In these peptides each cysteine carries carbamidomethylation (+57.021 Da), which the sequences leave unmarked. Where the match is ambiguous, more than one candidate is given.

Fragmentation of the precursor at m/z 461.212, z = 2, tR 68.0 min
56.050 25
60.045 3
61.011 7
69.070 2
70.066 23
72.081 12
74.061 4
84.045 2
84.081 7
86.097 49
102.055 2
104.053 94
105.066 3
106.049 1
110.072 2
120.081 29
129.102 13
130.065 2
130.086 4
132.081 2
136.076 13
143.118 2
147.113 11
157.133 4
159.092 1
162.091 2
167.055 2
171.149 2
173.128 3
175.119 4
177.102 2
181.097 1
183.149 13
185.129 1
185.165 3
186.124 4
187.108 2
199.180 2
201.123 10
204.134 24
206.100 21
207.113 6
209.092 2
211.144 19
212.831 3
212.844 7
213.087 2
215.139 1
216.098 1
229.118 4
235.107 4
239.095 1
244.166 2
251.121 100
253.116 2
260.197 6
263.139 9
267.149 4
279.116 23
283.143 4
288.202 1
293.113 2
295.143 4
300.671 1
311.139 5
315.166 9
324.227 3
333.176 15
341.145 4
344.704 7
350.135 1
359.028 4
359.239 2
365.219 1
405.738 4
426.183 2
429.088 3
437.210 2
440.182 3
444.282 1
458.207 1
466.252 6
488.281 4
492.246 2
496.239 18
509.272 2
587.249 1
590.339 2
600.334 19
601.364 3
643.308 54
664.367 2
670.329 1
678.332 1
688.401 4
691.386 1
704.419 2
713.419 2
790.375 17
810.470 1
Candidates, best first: {"MFFYEGK": "99%"}
PTMs: none
Matched intensity: 56%
Cleavages seen: 6 of 6
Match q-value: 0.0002
Protein: WD-repeat protein (CNAG_01547, J9VTG9)
Residues: 213-219
Species: Cryptococcus neoformans
Residues the ladder does not order: none
Fragment matches: 84.045 immonium E-H2O, 84.081 immonium K-NH3, 102.055 immonium E, 104.053 immonium M, 120.081 immonium F, 129.102 y1-H2O, 130.086 y1-NH3, 136.076 immonium Y, 147.113 y1, 186.124 y2-H2O, 187.108 y2-NH3, 204.134 y2, 251.121 a2, 267.149 FF-CO internal, 279.116 b2, 283.143 FY-CO internal, 293.113 YE internal, 295.143 FF internal, 311.139 FY internal, 315.166 y3-H2O, 333.176 y3, 350.135 YEG internal, 426.183 b3, 440.182 FYE internal, 458.207 FFY internal, 496.239 y4, 587.249 FFYE internal, 643.308 y5, 790.375 y6

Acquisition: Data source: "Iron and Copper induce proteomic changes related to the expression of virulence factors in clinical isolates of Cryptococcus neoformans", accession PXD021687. The sample derives from Cryptococcus neoformans VNI. Conditions of this sample: strain: clinical isolate 2807 (VNI); material: cytoplasmic protein extract of yeast cells; medium: minimal medium. The enzyme used for digestion was trypsin. Acquired on Q Exactive HF.